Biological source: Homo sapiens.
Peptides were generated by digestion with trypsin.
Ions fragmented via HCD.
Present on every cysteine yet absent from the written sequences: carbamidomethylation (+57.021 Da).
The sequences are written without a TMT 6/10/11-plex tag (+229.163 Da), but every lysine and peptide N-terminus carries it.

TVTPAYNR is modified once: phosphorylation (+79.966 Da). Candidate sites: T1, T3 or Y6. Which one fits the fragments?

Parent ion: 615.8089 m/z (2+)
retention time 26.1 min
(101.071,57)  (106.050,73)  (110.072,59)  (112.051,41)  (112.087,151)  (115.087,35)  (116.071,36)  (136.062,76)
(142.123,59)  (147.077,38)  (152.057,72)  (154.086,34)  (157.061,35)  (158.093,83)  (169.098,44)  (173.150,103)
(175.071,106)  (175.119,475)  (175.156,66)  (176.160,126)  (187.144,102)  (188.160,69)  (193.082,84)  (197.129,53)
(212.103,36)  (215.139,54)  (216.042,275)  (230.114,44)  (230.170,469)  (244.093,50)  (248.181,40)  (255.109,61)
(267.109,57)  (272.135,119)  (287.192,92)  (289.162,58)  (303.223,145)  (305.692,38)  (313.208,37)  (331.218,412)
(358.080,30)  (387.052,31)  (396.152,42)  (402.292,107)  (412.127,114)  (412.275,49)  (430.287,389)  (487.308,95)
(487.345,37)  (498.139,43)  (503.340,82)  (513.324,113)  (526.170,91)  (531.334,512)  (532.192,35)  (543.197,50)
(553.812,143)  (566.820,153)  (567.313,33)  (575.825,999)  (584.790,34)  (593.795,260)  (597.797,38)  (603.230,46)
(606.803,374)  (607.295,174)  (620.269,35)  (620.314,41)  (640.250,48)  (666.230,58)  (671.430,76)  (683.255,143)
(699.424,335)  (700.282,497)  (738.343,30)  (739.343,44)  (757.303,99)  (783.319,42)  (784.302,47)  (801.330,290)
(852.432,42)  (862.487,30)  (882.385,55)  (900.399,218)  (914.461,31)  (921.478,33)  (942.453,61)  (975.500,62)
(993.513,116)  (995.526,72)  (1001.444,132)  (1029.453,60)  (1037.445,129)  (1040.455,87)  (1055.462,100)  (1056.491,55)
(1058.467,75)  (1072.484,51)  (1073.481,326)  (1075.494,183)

The modified site is Y6, giving TVTPAY(ph)NR. The ion evidence from b3 at 531.334, b5 at 699.424 and y5 at 700.282 matches a modified Y6 and not a modification on T3. The site that agrees with b1 at 331.218, b3 at 531.334 and y5 at 700.282 is Y6 and not T1.

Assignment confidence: secure
Ion assignments: 112.087 = immonium R-17; 158.093 = y1-17; 169.098 = internal PA; 175.119 = y1; 216.042 = immonium Y(ph); 230.170 = whole tag; 272.135 = y2-17; 289.162 = y2; 303.223 = a1; 331.218 = b1; 358.080 = internal Y(ph)N; 402.292 = a2; 412.127 = internal PAY(ph); 412.275 = b2-18; 430.287 = b2; 503.340 = a3; 513.324 = b3-18; 526.170 = internal PAY(ph)N; 531.334 = b3; 532.192 = y3; 566.820 = precursor-98^2; 603.230 = y4; 606.803 = precursor-18^2; 607.295 = precursor-17^2; 671.430 = a5; 683.255 = y5-17; 699.424 = b5; 700.282 = y5; 783.319 = y6-18; 784.302 = y6-17; 801.330 = y6; 882.385 = y7-18; 900.399 = y7; 914.461 = a6; 942.453 = b6; 1056.491 = b7